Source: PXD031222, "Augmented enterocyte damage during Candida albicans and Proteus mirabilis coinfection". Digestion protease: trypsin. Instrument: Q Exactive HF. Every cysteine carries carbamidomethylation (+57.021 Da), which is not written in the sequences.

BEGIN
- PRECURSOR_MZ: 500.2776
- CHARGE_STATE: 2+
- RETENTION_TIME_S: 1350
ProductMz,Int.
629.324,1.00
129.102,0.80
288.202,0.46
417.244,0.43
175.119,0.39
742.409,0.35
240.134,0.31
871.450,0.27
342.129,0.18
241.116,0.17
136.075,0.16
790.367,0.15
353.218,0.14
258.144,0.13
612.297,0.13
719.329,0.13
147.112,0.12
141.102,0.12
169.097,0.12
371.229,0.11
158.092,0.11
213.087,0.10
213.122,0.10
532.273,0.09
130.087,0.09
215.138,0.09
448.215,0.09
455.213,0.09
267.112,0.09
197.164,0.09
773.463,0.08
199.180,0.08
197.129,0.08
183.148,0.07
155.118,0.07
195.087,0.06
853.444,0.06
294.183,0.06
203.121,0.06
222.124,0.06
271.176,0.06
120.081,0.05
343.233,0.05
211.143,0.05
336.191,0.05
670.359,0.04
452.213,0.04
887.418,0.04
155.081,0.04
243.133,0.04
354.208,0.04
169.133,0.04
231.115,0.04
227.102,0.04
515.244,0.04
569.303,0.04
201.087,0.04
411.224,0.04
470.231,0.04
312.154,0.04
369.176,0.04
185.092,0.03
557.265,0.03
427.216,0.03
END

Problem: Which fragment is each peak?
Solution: 175.119: y1 +R | 288.202: y2 +L | 417.244: y3 +E | 532.273: y4 +D | 629.324: y5 +P | 742.409: y6 +I | 871.450: y7 +E | 258.144: b2 +KE | 371.229: b3 +I | 158.092: y1-17 | 271.176: y2-17 | 515.244: y4-17 | 612.297: y5-17 | 853.444: y7-18 | 240.134: b2-18 | 241.116: b2-17 | 353.218: b3-18 | 343.233: a3 | 185.092: internal-PD-28 | 213.087: internal-PD | 215.138: internal-EI-28 | 243.133: internal-EI | 342.129: internal-PDE | 455.213: internal-EIPD

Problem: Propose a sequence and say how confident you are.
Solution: KEIPDELR
Confidence in the match: confident
Other possibilities: -
Probably co-isolated: IPAGVDTGDR (2+), giving 211.143: b2 | 448.215: y4 | 719.329: y7 | 790.367: y8 | 887.418: y9